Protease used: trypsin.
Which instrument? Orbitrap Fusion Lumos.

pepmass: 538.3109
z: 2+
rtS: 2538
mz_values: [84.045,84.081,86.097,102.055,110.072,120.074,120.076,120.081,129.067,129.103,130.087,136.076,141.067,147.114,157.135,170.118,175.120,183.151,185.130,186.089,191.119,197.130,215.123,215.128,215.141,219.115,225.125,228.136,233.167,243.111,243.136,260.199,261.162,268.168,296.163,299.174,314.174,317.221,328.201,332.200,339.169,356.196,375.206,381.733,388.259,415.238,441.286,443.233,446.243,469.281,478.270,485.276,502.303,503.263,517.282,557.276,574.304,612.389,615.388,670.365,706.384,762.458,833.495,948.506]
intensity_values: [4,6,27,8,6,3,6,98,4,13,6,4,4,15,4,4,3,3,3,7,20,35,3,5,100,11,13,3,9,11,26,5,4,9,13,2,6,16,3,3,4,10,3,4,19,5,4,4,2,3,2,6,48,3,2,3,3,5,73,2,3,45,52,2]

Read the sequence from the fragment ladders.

The precursor is at m/z 538.3109, its charge is 2+, and its neutral mass is 1074.607 Da.

The y-ion series, read from the C-terminus, with a start of 19.018 (water plus a proton):
y1 147.114: +128.096 = K
y2 260.199: +113.085 = L/I
y3 317.221: +57.022 = G
y4 388.259: +71.038 = A
y5 502.303: +114.044 = N
y6 615.388: +113.085 = L/I
y7 762.458: +147.070 = F
y8 833.495: +71.037 = A
Final y -> MH+: 242.12 = tentatively E + L/I, or K + N, or N + Q, order unknown

The b series goes from the N-terminus, and its starting value is a proton (1.007):
b2 243.136: +242.129 = tentatively E + L/I, or K + N, order unknown
b3 314.174: +71.038 = A

The steps fix [gap 242.129]AFLNAGLK, where a mass stands for residues that they leave open. Leu and Ile weigh the same, so both are written L.

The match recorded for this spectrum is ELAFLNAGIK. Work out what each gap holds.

EL accounts for the 242.129 gap (calc. 242.127).
Peptide mass: 1074.607 Da (calculated).

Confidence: 0.99
Peak identities:
immonium E-H2O: 84.045
immonium K-NH3: 84.081
immonium L/I: 86.097
a_1: 102.055
immonium F: 120.081
int(AG): 129.067
y_1-H2O: 129.103
y_1-NH3: 130.087
y_1: 147.114
int(LA-CO): 157.135
int(LA): 185.130
int(NA): 186.089
int(AF-CO): 191.119
a_2: 215.141
int(AF): 219.115
b_2-H2O: 225.125
int(LN): 228.136
int(FL-CO): 233.167
int(NAG): 243.111
b_2: 243.136
y_2: 260.199
int(FL): 261.162
b_3-H2O: 296.163
int(LNA): 299.174
b_3: 314.174
y_3: 317.221
int(LAF): 332.200
int(LNAG): 356.196
int(FLN): 375.206
y_7^2: 381.733
y_4: 388.259
b_4-H2O: 443.233
int(AFLN): 446.243
y_5-NH3: 485.276
y_5: 502.303
y_6: 615.388
b_6-H2O: 670.365
y_7: 762.458
y_8: 833.495